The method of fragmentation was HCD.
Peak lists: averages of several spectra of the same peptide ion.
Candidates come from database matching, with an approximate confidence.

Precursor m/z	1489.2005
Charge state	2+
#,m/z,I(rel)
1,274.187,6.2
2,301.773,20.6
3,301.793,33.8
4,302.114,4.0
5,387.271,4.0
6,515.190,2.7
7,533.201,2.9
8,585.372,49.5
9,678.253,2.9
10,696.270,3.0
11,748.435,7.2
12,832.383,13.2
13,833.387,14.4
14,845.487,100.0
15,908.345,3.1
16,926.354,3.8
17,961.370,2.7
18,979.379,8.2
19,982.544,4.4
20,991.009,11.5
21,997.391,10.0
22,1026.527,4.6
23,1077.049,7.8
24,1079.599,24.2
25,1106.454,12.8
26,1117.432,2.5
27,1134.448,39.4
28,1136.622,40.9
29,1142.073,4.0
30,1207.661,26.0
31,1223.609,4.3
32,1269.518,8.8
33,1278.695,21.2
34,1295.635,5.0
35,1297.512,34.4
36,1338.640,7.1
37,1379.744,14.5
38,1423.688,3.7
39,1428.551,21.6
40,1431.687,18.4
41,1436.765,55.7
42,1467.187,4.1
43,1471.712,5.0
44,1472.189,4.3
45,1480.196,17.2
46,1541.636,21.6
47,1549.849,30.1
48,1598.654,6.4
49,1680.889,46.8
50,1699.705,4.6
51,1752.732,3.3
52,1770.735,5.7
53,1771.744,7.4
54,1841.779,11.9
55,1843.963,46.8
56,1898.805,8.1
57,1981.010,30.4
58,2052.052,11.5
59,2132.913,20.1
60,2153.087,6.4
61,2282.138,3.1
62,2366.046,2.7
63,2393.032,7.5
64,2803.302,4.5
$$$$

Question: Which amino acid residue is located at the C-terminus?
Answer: R, that is, arginine.

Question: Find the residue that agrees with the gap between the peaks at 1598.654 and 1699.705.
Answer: The separation is 101.051, consistent with threonine (T) at residue mass 101.048.

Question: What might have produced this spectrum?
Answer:
- DWSGSYETAHYMLGTAAGPHPYPTIVR, 99%

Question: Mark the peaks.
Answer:
* 274.19 = y2
* 302.11 = b2
* 387.27 = y3
* 515.19 = b5-H2O
* 533.20 = b5
* 585.37 = y5
* 678.25 = b6-H2O
* 748.44 = y6
* 845.49 = y7
* 908.35 = b8-H2O
* 926.35 = b8
* 979.38 = b9-H2O
* 982.54 = y8
* 991.01 = y18(2+)
* 997.39 = b9
* 1026.53 = y19(2+)
* 1077.05 = y20(2+)
* 1079.60 = y9
* 1106.45 = a10
* 1134.45 = b10
* 1136.62 = y10
* 1207.66 = y11
* 1269.52 = a11
* 1278.70 = y12
* 1297.51 = b11
* 1338.64 = y25(2+)
* 1379.74 = y13
* 1428.55 = b12
* 1431.69 = y26(2+)
* 1436.77 = y14
* 1480.20 = precursor-H2O(2+)
* 1541.64 = b13
* 1549.85 = y15
* 1598.65 = b14
* 1680.89 = y16
* 1699.71 = b15
* 1752.73 = b16-H2O
* 1770.74 = b16
* 1771.74 = b16 iso1
* 1841.78 = b17
* 1843.96 = y17
* 1898.81 = b18
* 1981.01 = y18
* 2052.05 = y19
* 2132.91 = b20
* 2153.09 = y20
* 2282.14 = y21
* 2393.03 = b22
* 2803.30 = b26

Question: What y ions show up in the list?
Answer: y2, y3, y5, y6, y7, y8, y9, y10, y11, y12, y13, y14, y15, y16, y17, y18, y19, y20, y21, y25 and y26.